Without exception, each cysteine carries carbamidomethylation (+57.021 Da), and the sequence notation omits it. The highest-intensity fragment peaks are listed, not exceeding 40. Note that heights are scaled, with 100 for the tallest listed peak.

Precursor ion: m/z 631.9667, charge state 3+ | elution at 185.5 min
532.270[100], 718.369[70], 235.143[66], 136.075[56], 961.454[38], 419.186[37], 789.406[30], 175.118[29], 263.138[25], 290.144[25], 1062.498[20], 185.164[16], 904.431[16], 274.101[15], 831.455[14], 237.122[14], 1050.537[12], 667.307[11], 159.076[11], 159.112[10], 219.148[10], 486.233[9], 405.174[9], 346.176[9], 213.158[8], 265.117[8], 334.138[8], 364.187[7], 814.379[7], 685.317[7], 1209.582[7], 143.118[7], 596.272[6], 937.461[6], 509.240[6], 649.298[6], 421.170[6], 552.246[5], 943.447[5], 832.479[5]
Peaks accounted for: 175.118 -> y1 | 290.144 -> y2 | 419.186 -> y3 | 532.270 -> y4 | 718.369 -> y6 | 789.406 -> y7 | 904.431 -> y8 | 961.454 -> y9 | 1062.498 -> y10 | 263.138 -> b2 | 364.187 -> b3 | 685.317 -> b6 | 943.447 -> y9-H2O | 346.176 -> b3-H2O | 509.240 -> b4-H2O | 596.272 -> b5-H2O | 667.307 -> b6-H2O | 814.379 -> b7-H2O | 235.143 -> a2 | 159.076 -> internal SA | 185.164 -> internal VL-CO | 213.158 -> internal VL | 237.122 -> internal TY-CO | 265.117 -> internal TY | 274.101 -> internal TGD | 421.170 -> internal FTGD | 136.075 -> imm(Y)
Assignment: YVTYSAFTGDASVLEDR
Reliability: 0.99
Calculated monoisotopic mass: 1892.8792 Da
Share of listed intensity explained: 86%
Bonds covered: 12 of 16
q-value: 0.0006
Order not fixed by the main ion series: Y1-V2, Y4-A6, S12-V13

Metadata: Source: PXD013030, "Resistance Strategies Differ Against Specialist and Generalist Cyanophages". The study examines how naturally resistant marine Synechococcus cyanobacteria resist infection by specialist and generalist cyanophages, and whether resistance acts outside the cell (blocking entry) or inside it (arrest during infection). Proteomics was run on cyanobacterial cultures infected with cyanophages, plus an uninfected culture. Experimental condition: organism: Synechococcus; treatment: cyanophage infection. Proteins were cut into peptides with trypsin. Measured on Q Exactive (HCD).